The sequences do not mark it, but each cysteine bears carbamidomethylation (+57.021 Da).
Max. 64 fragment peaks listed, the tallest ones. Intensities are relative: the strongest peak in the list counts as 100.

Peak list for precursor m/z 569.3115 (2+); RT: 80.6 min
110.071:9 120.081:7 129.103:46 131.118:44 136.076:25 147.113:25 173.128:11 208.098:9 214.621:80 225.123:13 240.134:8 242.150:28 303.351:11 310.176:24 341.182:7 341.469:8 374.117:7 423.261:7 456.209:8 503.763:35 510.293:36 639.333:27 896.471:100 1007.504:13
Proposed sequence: IQGSIESLYK (confident, 99%)
Molecular formula: C51H84N12O17 | Monoisotopic mass: 1136.6077 Da | Explained intensity: 64% | Backbone bonds with an ion: 6 of 9 | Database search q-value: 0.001 | Measured neutral mass: 1136.608 Da | Stretches of unproven order: I1-Q2, G3-I5
What each peak is: 129.10 (y1-H2O+), 136.08 (imm(Y)), 147.11 (y1+), 225.12 (b2-NH3+), 242.15 (b2+), 310.18 (y2+), 423.26 (y3+), 503.76 (y9-H2O++), 510.29 (y4+), 639.33 (y5+), 896.47 (y8+), 1007.50 (y9-NH3+)

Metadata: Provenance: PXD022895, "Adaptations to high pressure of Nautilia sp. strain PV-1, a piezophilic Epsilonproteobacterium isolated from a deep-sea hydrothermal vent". Organism: Nautilia sp. PV-1. Sample details: strain: PV-1; material: cells; genome: NZ_CP026530. The sample was digested using trypsin. The instrument used was Q Exactive HF.